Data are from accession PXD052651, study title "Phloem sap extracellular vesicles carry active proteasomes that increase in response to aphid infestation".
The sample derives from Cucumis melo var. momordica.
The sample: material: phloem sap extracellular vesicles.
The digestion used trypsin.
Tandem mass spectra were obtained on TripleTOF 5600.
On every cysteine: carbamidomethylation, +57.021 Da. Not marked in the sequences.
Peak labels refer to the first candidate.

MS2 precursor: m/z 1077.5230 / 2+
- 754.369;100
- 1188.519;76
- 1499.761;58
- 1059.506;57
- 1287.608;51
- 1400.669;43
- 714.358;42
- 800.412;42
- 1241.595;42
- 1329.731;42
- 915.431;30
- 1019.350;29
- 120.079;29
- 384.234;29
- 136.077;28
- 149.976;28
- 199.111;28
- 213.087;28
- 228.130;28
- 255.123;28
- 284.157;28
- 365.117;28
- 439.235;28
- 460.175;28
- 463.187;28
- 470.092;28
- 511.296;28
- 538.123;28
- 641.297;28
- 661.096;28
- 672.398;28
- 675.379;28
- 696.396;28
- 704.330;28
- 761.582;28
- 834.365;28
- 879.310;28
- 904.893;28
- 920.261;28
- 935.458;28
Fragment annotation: 120.08 immonium F, 136.08 immonium Y, 754.37 b(7), 800.41 y(6), 915.43 y(7), 1059.51 y(9), 1188.52 y(10), 1287.61 y(11), 1400.67 y(12), 1499.76 y(13)
Assignment: AIEDPEVLVEGSDFYAFPR (good, 90%)
PTMs: none; Precursor error: -0.1 ppm; Explained intensity: 37%; Bond coverage: 7 of 18; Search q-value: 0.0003; Measured neutral mass: 2153.031 Da